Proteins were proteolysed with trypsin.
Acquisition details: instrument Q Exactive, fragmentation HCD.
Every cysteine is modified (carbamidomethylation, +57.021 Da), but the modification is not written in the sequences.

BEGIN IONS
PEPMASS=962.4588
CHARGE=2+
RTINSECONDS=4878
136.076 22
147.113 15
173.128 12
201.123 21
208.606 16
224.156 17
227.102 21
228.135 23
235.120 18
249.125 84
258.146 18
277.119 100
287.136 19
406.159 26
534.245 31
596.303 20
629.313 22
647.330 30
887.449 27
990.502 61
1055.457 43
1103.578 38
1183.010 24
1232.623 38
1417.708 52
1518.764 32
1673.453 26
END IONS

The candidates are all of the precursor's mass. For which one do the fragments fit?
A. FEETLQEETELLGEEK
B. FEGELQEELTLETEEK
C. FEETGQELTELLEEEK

C.

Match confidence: firm, 99%
Marked peaks: y1 (147.113) | a2 (249.125) | y2-H2O (258.146) | b2 (277.119) | internal TGQ (287.136) | b3 (406.159) | y4 (534.245) | y5-H2O (629.313) | y5 (647.330) | y8 (990.502) | y9 (1103.578) | y10 (1232.623) | y12 (1417.708) | y13 (1518.764)